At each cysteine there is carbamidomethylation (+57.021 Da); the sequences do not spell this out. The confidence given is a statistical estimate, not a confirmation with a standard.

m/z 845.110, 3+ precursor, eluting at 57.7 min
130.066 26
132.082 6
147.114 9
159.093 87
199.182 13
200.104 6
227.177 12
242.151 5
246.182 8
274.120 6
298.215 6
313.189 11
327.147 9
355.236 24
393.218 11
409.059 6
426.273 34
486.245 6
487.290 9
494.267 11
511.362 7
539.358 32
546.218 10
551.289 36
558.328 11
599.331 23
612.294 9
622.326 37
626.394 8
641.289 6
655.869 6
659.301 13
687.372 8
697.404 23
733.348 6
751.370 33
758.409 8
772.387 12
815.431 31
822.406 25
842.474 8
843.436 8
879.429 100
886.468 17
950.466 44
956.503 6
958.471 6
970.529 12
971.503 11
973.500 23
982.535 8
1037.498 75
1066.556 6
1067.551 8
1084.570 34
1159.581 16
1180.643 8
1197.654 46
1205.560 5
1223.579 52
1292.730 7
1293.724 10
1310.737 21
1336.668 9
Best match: LLQALSESGANLLWSAGAEAGTM[+15.9949]VK
Match probability: 99%
PTMs: oxidation on M23
Explained intensity: 83%
Source protein: Dead end protein homolog 1 (DND1, Q8IYX4)
Position in protein: 328-352
Species: Homo sapiens
Precursor neutral mass: 2532.308 Da
Order taken from the database: E7-S8, G9-A10
Fragment ions: 147.114 is y1, 246.182 is y2, 393.218 is y3, 494.267 is y4, 551.289 is y5, 622.326 is y6, 751.370 is y7, 822.406 is y8, 879.429 is y9, 950.466 is y10, 1037.498 is y11, 1223.579 is y12, 612.294 is y12^2, 1336.668 is y13, 227.177 is b2, 355.236 is b3, 426.273 is b4, 539.358 is b5, 626.394 is b6, 842.474 is b8, 970.529 is b10, 1084.570 is b11, 1197.654 is b12, 1310.737 is b13, 487.290 is y5-CH4SO, 558.328 is y6-CH4SO, 687.372 is y7-CH4SO, 758.409 is y8-CH4SO, 815.431 is y9-CH4SO, 886.468 is y10-CH4SO, 973.500 is y11-CH4SO, 1159.581 is y12-CH4SO, 1205.560 is y12-H2O, 1066.556 is b11-H2O, 1067.551 is b11-NH3, 1292.730 is b13-H2O, 199.182 is a2, 511.362 is a5, 200.104 is int. QA, 242.151 is int. LQ, 274.120 is int. WS, 313.189 is int. LQA, 159.093 is imm W, 1293.724 is b13-H2O+i

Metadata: Sample from Homo sapiens. Proteolysis: trypsin. Fragmentation used: HCD.